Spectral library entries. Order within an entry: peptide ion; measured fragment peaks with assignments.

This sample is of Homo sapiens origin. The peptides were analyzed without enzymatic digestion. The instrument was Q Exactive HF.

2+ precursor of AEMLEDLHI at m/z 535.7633
[102.055:54] "imm E"
[120.081:34]
[129.103:92]
[132.102:34] "y1+"
[133.086:28]
[143.118:32]
[173.093:134] "a2+"
[178.151:109]
[185.056:41]
[199.072:62]
[201.088:237] "b2+"
[216.099:281]
[217.137:45]
[226.083:146]
[229.119:35]
[243.135:41]
[244.093:525]
[269.162:109] "y2+"
[299.063:139]
[332.128:59] "b3+"
[340.151:38]
[357.178:116]
[382.246:43] "y3+"
[415.038:51]
[472.205:66]
[483.281:48]
[484.326:472]
[497.273:49] "y4+"
[503.109:56]
[524.794:43]
[526.243:38]
[530.602:39]
[533.568:40]
[548.513:44]
[549.388:39]
[551.657:43]
[552.495:44]
[558.338:52]
[559.141:43]
[565.880:48]
[597.410:168]
[598.413:430]
[608.305:53] "y5-H2O+"
[614.826:40]
[616.865:52]
[619.571:35]
[626.316:168] "y5+"
[712.438:353]
[713.441:996]
[718.001:29]
[719.404:30]
[722.390:40]
[739.346:48]
[739.401:265] "y6+"
[748.400:36]
[753.215:40]
[825.522:171]
[826.525:1000]
[845.475:44]
[870.442:284] "y7+"
[871.510:36]
[955.569:40]
[965.553:293]
[1266.645:49]
Posterior probability: 0.99

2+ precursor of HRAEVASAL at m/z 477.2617
[110.072:24] "imm H"
[115.087:31]
[129.103:202]
[132.102:163] "y1+"
[159.077:71] "int AS"
[173.093:38] "int AE-CO"
[173.129:23]
[178.153:51]
[201.088:30] "int AE"
[203.140:146] "y2+"
[212.104:27]
[226.156:28]
[261.156:34]
[279.135:98]
[294.168:23] "b2+"
[318.683:27]
[437.072:40]
[461.129:45]
[473.265:52]
[474.342:63]
[474.419:108]
[474.496:134]
[474.573:93]
[486.942:62]
[494.249:87] "b4+"
[510.199:85]
[516.566:47]
[557.310:57]
[562.310:69]
[565.322:92] "a5+"
[580.653:33]
[580.988:49]
[581.342:39]
[583.615:36]
[593.318:211] "b5+"
[613.005:45]
[613.342:25]
[613.672:25]
[623.320:42]
[636.361:82] "a6+"
[650.399:42]
[650.831:23]
[651.368:28]
[651.569:23]
[664.355:535] "b6+"
[665.575:29]
[690.364:41]
[723.393:82] "a7+"
[733.377:1000] "b7-H2O+"
[751.387:942] "b7+"
[753.427:22]
[754.361:64]
[776.418:60]
[781.459:31]
[794.429:284] "a8+"
[804.412:281] "b8-H2O+"
[822.424:643] "b8+"
[840.435:28]
[863.473:90]
[914.502:82]
[953.517:160] "p+"
[953.546:105]
[1053.582:73]
[1172.595:68]
Posterior probability: 0.99

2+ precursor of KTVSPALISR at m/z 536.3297
[115.087:17]
[129.103:645]
[136.076:24]
[169.134:18]
[175.119:17] "y1+"
[178.153:47]
[183.150:21]
[185.129:18]
[200.140:26]
[212.140:28] "b2-H2O+"
[226.156:33]
[228.171:16]
[230.151:45] "b2+"
[240.135:26]
[267.182:14]
[285.193:17]
[311.146:17]
[311.209:16] "b3-H2O+"
[325.224:21]
[329.220:20] "b3+"
[398.242:32] "b4-H2O+"
[416.252:27] "b4+"
[421.221:16]
[506.697:33]
[506.866:33]
[510.367:42]
[512.702:43]
[512.785:46]
[513.953:45]
[514.037:29]
[514.121:49]
[514.205:73]
[527.326:65] "p-H2O++"
[556.762:34]
[560.583:36]
[613.380:74]
[643.988:26]
[647.257:20]
[656.411:287] "y6+"
[670.962:17]
[673.103:14]
[677.070:16]
[683.650:17]
[684.419:13]
[689.739:25]
[693.745:18]
[703.621:27]
[709.412:18]
[715.745:15]
[723.173:21]
[726.439:44]
[743.444:296] "y7+"
[771.450:130]
[772.864:23]
[796.472:15]
[842.513:379] "y8+"
[870.518:82]
[925.550:53] "y9-H2O+"
[943.560:472] "y9+"
[952.540:24]
[1054.630:134]
[1071.655:1000] "p+"
[1109.055:55]
[1194.740:64]
Posterior probability: 0.99

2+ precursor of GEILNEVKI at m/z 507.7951
[102.055:31] "imm E"
[104.053:57]
[110.072:83]
[120.081:80]
[129.103:647]
[132.102:77] "y1+"
[136.076:96]
[141.066:102]
[157.134:243]
[159.077:264] "a2+"
[178.154:72]
[185.129:63]
[187.072:353] "b2+"
[199.181:159] "int IL-CO"
[201.124:39] "int EV-CO"
[227.176:50] "int IL"
[228.135:30] "int LN"
[229.119:68] "int EV"
[240.135:44]
[243.171:30] "y2-NH3+"
[244.094:100] "int NE"
[246.182:48]
[260.198:343] "y2+"
[265.119:35]
[272.162:40] "a3+"
[300.156:290] "b3+"
[343.162:114] "int NEV"
[344.146:46]
[357.178:139] "int LNE"
[357.215:31] "int EVK"
[359.267:125] "y3+"
[375.225:32]
[413.241:34] "b4+"
[428.252:31]
[455.335:69]
[456.247:114] "int LNEV"
[470.262:65] "int EILN"
[488.310:110] "y4+"
[541.337:31]
[569.331:67]
[584.341:46] "y5-H2O+"
[585.327:40] "y5-NH3+"
[586.275:37]
[587.379:56]
[602.353:586] "y5+"
[604.576:56]
[631.043:48]
[639.302:30] "b6-NH3+"
[664.378:47]
[688.372:42]
[698.412:34] "y6-NH3+"
[715.438:1000] "y6+"
[752.360:78]
[769.466:36]
[777.465:35]
[787.441:31]
[828.522:674] "y7+"
[830.841:38]
[831.173:30]
[831.449:387]
[1277.542:131]
[1316.784:162]
[1575.911:49]
[1705.004:37]
Posterior probability: 0.99